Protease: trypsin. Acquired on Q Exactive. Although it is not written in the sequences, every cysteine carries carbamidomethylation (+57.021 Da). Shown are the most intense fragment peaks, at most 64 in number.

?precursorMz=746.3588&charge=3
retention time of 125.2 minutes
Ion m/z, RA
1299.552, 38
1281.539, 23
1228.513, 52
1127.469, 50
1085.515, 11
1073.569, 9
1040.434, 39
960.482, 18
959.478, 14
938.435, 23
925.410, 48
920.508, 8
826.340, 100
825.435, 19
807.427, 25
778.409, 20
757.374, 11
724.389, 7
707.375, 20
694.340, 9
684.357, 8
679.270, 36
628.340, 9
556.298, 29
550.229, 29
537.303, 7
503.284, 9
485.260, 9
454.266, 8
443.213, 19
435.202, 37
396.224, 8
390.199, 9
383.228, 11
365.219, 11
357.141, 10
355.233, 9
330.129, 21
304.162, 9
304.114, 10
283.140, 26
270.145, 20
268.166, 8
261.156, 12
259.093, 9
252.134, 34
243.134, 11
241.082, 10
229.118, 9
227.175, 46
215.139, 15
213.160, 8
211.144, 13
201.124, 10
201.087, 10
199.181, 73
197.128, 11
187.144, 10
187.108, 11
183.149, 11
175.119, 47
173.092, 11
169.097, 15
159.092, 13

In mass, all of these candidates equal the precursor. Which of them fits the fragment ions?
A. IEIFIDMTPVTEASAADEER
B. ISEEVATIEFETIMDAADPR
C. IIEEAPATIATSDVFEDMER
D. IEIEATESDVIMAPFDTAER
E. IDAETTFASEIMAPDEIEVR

IIEEAPATIATSDVFEDMER, listed as C. Matched b and y ion counts: 4 for A, 2 for B, 16 for C, 5 for D and 2 for E.

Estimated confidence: very high
Fragment matches: y1 +R at 175.119 | y2 +E at 304.162 | y3 +M at 435.202 | y4 +D at 550.229 | y5 +E at 679.270 | y6 +F at 826.340 | y7 +V at 925.410 | y8 +D at 1040.434 | y9 +S at 1127.469 | y10 +T at 1228.513 | y11 +A at 1299.552 | b2 +II at 227.175 | b4 +EE at 485.260 | b5 +A at 556.298 | b7 +PA at 724.389 | b8 +T at 825.435 | y11-H2O at 1281.539 | b8-H2O at 807.427 | b9-H2O at 920.508 | a2 at 199.181 | int(AP) at 169.097 | int(AT) at 173.092 | int(TI-CO) at 187.144 | int(TI-H2O) at 197.128 | int(EA) at 201.087 | int(TI) at 215.139 | int(EE-H2O) at 241.082 | int(IE) at 243.134 | int(PAT-H2O) at 252.134 | int(EE) at 259.093 | int(PAT) at 270.145 | int(TSD) at 304.114 | int(EEA) at 330.129 | int(PATI) at 383.228 | int(IEEA) at 443.213 | int(PATIA) at 454.266